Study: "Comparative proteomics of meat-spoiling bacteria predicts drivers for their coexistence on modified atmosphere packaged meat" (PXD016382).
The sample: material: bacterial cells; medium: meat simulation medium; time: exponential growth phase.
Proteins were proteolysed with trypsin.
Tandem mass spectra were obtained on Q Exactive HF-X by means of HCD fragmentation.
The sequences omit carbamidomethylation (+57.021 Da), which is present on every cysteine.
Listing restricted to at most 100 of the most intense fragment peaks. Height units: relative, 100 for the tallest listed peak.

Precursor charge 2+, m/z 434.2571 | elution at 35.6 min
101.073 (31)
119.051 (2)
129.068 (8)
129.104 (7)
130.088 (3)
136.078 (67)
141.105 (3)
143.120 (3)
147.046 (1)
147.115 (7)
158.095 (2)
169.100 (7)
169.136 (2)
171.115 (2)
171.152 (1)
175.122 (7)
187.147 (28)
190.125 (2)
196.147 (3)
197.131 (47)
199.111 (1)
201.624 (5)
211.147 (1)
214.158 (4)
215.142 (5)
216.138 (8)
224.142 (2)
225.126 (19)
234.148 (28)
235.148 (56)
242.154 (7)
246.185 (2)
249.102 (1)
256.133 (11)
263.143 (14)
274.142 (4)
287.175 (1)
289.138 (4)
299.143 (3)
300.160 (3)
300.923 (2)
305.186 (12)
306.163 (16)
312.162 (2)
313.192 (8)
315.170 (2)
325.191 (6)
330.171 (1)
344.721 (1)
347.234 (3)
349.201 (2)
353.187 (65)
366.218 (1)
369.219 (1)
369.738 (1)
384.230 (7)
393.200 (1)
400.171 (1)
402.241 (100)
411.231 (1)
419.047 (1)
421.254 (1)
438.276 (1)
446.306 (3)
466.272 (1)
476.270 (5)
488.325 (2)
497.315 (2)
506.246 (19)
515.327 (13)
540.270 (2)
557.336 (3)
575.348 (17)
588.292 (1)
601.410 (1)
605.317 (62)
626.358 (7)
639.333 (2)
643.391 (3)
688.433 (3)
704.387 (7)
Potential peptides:
- (-18.01)-EIQIPASK	75%
- anything else	25%
Observed mass: 866.500 Da
Peak assignments: 147.115 [y1]; 234.148 [y2]; 305.186 [y3]; 402.241 [y4]; 201.624 [y4++]; 515.327 [y5]; 643.391 [y6]; 225.126 [b2]; 353.187 [b3]; 466.272 [b4]; 129.104 [y1-H2O]; 130.088 [y1-NH3]; 216.138 [y2-H2O]; 287.175 [y3-H2O]; 384.230 [y4-H2O]; 497.315 [y5-H2O]; 626.358 [y6-NH3]; 313.192 [y6-H2O++]; 369.738 [y7-H2O++]; 197.131 [a2]; 325.191 [a3]; 438.276 [a4]; 141.105 [PA-CO internal]; 169.100 [PA internal]; 211.147 [IP internal]; 214.158 [IQ-CO internal]; 242.154 [IQ internal]; 256.133 [PAS internal]; 369.219 [IPAS internal]; 101.073 [imm. Q]